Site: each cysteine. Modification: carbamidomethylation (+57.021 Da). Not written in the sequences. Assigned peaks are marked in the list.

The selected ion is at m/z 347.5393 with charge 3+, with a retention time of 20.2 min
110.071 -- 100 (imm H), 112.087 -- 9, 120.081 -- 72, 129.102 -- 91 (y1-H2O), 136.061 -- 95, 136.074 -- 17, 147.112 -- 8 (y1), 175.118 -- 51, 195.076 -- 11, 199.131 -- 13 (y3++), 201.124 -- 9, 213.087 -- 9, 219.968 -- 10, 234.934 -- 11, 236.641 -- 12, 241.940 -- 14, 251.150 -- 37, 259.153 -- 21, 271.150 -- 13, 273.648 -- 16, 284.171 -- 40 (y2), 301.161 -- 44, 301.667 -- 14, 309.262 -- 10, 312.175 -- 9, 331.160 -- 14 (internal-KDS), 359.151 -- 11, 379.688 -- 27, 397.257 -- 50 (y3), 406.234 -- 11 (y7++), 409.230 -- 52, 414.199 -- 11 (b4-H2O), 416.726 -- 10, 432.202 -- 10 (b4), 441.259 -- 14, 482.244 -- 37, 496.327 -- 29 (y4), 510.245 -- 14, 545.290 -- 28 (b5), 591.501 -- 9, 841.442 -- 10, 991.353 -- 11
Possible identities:
#1 TKDSLVLHK, probability 0.99
Modified residues: none; Theoretical neutral mass: 1039.6026 Da; Bonds covered: 6 of 8; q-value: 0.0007; Neutral mass: 1039.596 Da; Residues the ladder does not order: T1-K2, D3-S4

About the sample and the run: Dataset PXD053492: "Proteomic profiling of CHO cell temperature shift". Sample from Cricetulus griseus. Digest: trypsin. Spectra from Orbitrap Eclipse, fragmentation method HCD.